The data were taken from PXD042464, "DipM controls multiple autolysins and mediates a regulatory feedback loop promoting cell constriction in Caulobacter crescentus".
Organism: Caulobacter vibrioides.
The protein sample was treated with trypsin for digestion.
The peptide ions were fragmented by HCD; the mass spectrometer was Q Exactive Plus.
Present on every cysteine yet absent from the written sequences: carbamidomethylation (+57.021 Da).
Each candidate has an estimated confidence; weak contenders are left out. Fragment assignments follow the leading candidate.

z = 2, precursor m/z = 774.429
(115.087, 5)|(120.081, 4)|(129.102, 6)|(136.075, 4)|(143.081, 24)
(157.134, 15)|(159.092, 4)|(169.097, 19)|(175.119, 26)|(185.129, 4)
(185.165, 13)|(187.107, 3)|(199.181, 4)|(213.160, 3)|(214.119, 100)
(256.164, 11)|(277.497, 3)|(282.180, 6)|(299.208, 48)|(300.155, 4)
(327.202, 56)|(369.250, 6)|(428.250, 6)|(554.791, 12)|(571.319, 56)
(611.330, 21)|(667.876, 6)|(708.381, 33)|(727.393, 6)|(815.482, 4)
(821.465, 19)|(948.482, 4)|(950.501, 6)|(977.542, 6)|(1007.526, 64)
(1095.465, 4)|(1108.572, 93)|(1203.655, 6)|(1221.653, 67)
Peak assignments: 115.087 -> a2 | 143.081 -> b2 | 157.134 -> internal-AI-CO | 169.097 -> internal-PA | 175.119 -> y1 | 185.129 -> internal-AI | 214.119 -> b3 | 256.164 -> internal-AAI | 282.180 -> internal-PAL | 299.208 -> a4 | 300.155 -> internal-GEI | 327.202 -> b4 | 369.250 -> internal-AAIL | 554.791 -> y10^2 | 571.319 -> y5 | 611.330 -> y11^2 | 667.876 -> y12^2 | 708.381 -> y6 | 727.393 -> b8 | 821.465 -> y7 | 950.501 -> y8 | 977.542 -> b10 | 1007.526 -> y9 | 1108.572 -> y10 | 1203.655 -> y11-H2O | 1221.653 -> y11
Possible identities:
1) AAAILTGEIHPALDR (0.99)
Molecular formula: C68H114N20O21 | Monoisotopic mass: 1546.8467 Da | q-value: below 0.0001 | From protein: DUF885 domain-containing protein (CCNA_03148, A0A0H3CAV8) | Protein positions: 236-250 | Precursor neutral mass: 1546.843 Da | Residues whose order the peaks leave open: P11-D14